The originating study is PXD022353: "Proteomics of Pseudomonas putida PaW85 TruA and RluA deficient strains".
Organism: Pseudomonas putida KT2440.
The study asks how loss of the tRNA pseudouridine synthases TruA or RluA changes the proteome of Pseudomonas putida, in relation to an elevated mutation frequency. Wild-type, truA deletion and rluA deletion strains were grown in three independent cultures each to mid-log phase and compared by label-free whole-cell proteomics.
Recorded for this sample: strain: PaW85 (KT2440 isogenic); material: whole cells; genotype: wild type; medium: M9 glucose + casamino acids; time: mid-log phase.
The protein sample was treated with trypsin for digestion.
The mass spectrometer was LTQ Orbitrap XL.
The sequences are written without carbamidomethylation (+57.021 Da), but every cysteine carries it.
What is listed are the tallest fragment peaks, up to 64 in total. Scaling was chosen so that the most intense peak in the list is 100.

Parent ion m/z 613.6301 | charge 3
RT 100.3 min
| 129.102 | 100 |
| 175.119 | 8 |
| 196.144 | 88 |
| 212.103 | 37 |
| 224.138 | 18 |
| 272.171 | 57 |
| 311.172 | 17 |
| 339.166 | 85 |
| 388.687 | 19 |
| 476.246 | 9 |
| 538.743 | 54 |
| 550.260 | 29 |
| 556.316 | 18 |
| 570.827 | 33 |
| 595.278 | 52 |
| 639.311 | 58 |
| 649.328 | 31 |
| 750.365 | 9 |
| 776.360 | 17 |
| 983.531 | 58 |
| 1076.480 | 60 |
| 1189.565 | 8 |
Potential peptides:
* (-17.03)-QLDPNVIGNEHYETAR | strong, 90%
Mods: cyclisation to pyroglutamate on the N-terminus; Calculated mass: 1837.8595 Da; Explained intensity: 36%; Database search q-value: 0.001; From protein: ATP synthase subunit beta (atpD, Q88BX4); Residues the ladder does not order: Q1-D3, P4-V6, G8-E10, E13-A15
Fragment ions:
175.12 → y1
476.25 → y4
639.31 → y5
776.36 → y6
388.69 → y6++
1076.48 → y9
538.74 → y9++
1189.57 → y10
595.28 → y10++
750.37 → y13++
311.17 → internal PNV